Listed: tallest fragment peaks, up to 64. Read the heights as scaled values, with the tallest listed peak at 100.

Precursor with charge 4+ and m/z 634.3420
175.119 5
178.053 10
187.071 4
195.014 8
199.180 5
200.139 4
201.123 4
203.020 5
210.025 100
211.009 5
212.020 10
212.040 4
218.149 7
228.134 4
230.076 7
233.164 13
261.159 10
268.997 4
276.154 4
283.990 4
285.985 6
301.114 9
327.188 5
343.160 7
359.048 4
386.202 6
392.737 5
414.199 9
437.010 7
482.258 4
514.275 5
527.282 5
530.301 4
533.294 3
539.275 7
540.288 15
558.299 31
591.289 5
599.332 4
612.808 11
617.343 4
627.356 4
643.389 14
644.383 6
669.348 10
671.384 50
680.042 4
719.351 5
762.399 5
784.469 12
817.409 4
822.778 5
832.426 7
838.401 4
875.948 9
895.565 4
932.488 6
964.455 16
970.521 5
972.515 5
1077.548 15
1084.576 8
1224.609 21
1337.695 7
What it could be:
1. RQATTIIADNIIFLSDQTKEKE (99%)
Mods: none
Calculated monoisotopic mass: 2533.3388 Da
Precursor mass error: +0.0 ppm
Intensity explained: 56%
Protein match: Single-stranded DNA-binding protein, mitochondrial (SSBP1, Q04837)
Position in protein: 127-148
Measured neutral mass: 2533.339 Da
Explained peaks:
int. AD	187.071
int. NI-CO	200.139
int. LS	201.123
int. NI	228.134
int. DN	230.076
int. IF-CO	233.164
int. IF	261.159
y2	276.154
int. ADN	301.114
b6-H2O 2+	327.188
int. DNI	343.160
b7 2+	392.737
int. IADN	414.199
a5	530.301
y4	533.294
y9 2+	539.275
b5-H2O	540.288
b5	558.299
b11 2+	599.332
y10 2+	612.808
a6	643.389
y11 2+	669.348
b6	671.384
y6	762.399
b7	784.469
y15 2+	875.948
y16 2+	932.488
y8	964.455
b9	970.521
y9	1077.548
b10	1084.576
y10	1224.609
y11	1337.695

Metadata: Organisms in this study: Homo sapiens and Mus musculus. Digestion enzyme: trypsin. MS used: Q Exactive.